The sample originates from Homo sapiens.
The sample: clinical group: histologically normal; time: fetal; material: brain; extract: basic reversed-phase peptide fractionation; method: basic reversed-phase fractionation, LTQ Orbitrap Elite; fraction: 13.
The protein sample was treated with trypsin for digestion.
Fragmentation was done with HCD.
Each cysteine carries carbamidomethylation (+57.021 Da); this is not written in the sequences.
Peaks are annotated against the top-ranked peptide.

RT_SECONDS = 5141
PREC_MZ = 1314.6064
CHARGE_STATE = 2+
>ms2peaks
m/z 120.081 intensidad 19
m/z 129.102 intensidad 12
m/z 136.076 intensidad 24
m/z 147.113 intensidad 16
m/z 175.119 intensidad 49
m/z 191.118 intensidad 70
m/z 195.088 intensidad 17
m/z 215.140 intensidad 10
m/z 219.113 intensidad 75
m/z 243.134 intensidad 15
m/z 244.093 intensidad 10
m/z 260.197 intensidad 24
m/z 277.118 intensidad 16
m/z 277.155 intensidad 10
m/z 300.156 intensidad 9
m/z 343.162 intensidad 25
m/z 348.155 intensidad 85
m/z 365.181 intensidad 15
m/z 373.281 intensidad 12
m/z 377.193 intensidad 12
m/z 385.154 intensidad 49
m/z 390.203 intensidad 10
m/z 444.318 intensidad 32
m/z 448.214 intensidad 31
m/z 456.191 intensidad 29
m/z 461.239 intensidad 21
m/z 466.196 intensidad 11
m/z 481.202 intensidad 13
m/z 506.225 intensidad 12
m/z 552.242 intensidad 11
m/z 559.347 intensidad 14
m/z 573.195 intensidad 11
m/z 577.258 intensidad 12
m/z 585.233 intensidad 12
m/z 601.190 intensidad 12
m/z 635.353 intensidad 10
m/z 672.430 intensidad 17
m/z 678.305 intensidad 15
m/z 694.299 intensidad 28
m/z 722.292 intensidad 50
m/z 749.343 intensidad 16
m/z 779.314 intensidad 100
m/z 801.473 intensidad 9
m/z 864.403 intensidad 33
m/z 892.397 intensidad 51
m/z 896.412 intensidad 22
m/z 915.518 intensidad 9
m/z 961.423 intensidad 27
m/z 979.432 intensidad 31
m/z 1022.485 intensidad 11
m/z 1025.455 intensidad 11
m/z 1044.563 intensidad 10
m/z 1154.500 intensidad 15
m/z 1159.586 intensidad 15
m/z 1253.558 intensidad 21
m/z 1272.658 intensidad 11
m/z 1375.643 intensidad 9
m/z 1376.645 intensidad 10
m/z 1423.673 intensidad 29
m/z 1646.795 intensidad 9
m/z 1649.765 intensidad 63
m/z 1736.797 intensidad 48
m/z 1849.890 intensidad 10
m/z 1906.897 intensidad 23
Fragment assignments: y1+ = 175.119; y4+ = 448.214; y5+ = 577.258; y6+ = 678.305; y7+ = 749.343; y8+ = 896.412; y9+ = 1025.455; y10+ = 1154.500; y11+ = 1253.558; y13+ = 1423.673; y15+ = 1649.765; y16+ = 1736.797; y17+ = 1849.890; y18+ = 1906.897; y19++ = 1022.485; b3+ = 385.154; b4+ = 456.191; b5+ = 585.233; b6+ = 722.292; b7+ = 779.314; b8+ = 892.397; b9+ = 979.432; b13+ = 1375.643; b9-H2O+ = 961.423; a6+ = 694.299; a8+ = 864.403; internal FA-CO = 191.118; internal HG = 195.088; internal FA = 219.113; internal EF = 277.118; internal EGI = 300.156; internal EFA = 348.155; imm. F = 120.081; b13+ 13C = 1376.645
Peptide call: (-17.03)-QLCAEHGISPEGIVEEFATEGTDR
Probability: 99%
PTMs: cyclisation to pyroglutamate on the N-terminus; Error: +6.6 ppm; Explained intensity: 72%; Cleavages seen: 17 of 23; Stretches of unproven order: Q1-C3, P10-E11, G12-I13, G21-D23